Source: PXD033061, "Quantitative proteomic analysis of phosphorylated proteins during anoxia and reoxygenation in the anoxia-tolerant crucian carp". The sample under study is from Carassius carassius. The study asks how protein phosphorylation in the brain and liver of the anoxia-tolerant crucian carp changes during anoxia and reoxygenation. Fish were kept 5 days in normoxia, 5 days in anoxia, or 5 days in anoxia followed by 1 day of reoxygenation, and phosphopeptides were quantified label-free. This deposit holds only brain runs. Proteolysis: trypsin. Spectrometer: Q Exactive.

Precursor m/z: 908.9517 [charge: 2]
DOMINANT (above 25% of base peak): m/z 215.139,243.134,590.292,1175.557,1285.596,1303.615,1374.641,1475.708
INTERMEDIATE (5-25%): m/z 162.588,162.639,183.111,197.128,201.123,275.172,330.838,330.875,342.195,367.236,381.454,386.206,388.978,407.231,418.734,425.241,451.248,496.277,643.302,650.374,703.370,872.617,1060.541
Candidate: EIVTAQDLEDIWEQK
Certainty: almost certain
Modified residues: none
Chemical formula: C80H125N19O29
Mass error: -0.1 ppm
Backbone bonds with an ion: 9 of 14
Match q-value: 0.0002
Order not fixed by the main ion series: E1-I2, L8-D10, W12-E13, Q14-K15
Peak identities: 183.111 [internal-VT-H2O], 201.123 [internal-VT], 215.139 [a2], 243.134 [b2], 275.172 [y2], 386.206 [y3-H2O], 425.241 [b4-H2O], 496.277 [b5-H2O], 590.292 [y4], 643.302 [y10-H2O²⁺], 703.370 [y5], 1060.541 [y8], 1175.557 [y9], 1285.596 [y10-H2O], 1303.615 [y10], 1374.641 [y11], 1475.708 [y12]